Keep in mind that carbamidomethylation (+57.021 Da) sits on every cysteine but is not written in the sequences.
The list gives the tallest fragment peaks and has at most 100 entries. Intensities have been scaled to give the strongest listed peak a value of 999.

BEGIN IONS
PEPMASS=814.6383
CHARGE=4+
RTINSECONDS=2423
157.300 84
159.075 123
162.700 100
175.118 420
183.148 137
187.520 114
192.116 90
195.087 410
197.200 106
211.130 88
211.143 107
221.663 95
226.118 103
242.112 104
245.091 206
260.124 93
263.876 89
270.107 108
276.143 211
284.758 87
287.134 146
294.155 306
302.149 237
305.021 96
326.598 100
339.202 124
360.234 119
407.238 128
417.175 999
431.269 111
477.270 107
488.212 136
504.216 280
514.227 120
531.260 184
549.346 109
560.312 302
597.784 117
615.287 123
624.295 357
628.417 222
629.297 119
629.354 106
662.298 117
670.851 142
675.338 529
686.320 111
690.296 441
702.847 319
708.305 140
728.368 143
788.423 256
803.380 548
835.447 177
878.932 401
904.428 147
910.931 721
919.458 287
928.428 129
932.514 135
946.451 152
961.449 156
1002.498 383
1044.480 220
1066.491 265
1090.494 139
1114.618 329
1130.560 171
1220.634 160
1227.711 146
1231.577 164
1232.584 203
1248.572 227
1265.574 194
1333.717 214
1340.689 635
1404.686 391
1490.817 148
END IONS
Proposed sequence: EPASHWITGTQGVAPGFDPLQM[Oxidation]MIDEAGKR (85%)
Mods: oxidation on M22 | Elemental formula: C142H219N39O45S2 | Precursor error: -7.6 ppm | Protein: Glycosyl hydrolase-like 10 domain-containing protein (Fjoh_4809, A5FAG6) | Position in protein: 87-116 | Measured neutral mass: 3254.524 Da
Annotated peaks: {"159.08": "internal AS", "175.12": "y1", "183.15": "internal PL-28", "211.14": "internal PL", "226.12": "internal APG", "242.11": "internal TGT-18", "260.12": "internal TGT", "287.13": "internal GTQ", "302.15": "internal PGF", "339.20": "internal PLQ", "360.23": "y3", "417.18": "internal PGFD", "431.27": "y4", "504.22": "b5-18", "514.23": "internal PGFDP", "560.31": "y5", "597.78": "y10^2", "624.30": "b12-18^2", "670.85": "y12-64^2", "675.34": "y6", "690.30": "b6-18", "702.85": "y12^2", "708.31": "b6", "788.42": "y7", "803.38": "b7-18", "878.93": "y16-64^2", "904.43": "b8-18", "910.93": "y16^2", "919.46": "y8", "946.45": "y17^2", "961.45": "b9-18", "1002.50": "y9-64", "1066.49": "y9", "1130.56": "y10-64", "1265.57": "b12", "1340.69": "y12-64", "1404.69": "y12"}

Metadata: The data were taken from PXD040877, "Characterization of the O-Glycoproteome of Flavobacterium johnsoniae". Biological source: Flavobacterium johnsoniae UW101. Protease used: trypsin. Spectrometer: Orbitrap Fusion Lumos.